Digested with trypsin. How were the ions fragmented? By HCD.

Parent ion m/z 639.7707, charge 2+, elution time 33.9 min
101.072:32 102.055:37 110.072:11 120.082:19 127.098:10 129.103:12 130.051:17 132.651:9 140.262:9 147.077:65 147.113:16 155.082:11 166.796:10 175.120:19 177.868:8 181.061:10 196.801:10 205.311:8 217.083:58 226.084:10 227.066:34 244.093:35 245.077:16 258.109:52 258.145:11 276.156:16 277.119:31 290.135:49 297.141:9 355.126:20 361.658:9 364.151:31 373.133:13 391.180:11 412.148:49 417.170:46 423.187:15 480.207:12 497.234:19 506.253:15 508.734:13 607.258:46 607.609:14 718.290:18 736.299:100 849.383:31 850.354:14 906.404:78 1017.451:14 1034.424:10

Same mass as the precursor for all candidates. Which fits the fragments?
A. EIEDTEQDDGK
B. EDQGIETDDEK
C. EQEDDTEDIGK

B; EDQGIETDDEK. For the b and y ions, the match counts are 1 for A, 9 for B and 2 for C.

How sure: 99%
Peak annotations: y1 147.113, y2 276.156, y3 391.180, y5 607.258, y6 736.299, y7 849.383, y8 906.404, b2 245.077, b3 373.133, y1-H2O 129.103, y2-H2O 258.145, y6-H2O 718.290, y9-H2O++ 508.734, b2-H2O 227.066, b3-H2O 355.126, b4-H2O 412.148, a1 102.055, a2 217.083, int. DQ 244.093, Q immonium 101.072